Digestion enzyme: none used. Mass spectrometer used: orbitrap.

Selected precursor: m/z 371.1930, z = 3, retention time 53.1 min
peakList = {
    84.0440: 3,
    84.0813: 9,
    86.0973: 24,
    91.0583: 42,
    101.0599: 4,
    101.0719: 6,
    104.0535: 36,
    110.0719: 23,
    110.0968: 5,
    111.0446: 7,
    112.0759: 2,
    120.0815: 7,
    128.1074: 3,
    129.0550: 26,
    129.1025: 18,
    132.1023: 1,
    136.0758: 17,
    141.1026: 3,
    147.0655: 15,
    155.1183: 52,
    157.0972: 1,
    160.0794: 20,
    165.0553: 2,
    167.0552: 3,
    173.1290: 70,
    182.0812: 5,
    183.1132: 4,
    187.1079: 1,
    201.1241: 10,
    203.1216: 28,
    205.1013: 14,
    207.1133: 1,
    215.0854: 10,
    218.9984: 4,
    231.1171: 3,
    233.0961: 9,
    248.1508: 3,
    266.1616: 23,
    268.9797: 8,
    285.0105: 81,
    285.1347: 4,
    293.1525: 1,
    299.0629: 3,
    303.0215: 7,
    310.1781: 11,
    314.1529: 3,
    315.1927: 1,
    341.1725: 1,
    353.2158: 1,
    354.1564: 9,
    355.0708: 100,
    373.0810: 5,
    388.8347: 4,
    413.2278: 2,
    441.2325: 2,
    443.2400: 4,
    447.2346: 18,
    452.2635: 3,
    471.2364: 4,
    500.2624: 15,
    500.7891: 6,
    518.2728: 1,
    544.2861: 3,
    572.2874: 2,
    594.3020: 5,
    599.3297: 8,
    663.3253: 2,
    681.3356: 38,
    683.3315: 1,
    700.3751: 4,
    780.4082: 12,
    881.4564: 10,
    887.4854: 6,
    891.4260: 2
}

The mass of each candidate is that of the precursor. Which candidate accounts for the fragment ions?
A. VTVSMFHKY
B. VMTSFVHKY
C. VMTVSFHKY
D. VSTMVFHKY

Answer: C (VMTVSFHKY). Matched b and y ions stand at 6 for A, 7 for B, 11 for C and 6 for D.

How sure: confident, 99%
Peak assignments: 182.08 (y1), 310.18 (y2), 447.23 (y3), 594.30 (y4), 681.34 (y5), 341.17 (y5++), 780.41 (y6), 881.46 (y7), 441.23 (y7++), 231.12 (b2), 518.27 (b5), 293.15 (y2-NH3), 663.33 (y5-H2O), 314.15 (b3-H2O), 413.23 (b4-H2O), 500.26 (b5-H2O), 203.12 (a2), 471.24 (VSFH internal), 84.08 (Imm-K-NH3), 104.05 (Imm-M), 110.07 (Imm-H), 120.08 (Imm-F), 136.08 (Imm-Y)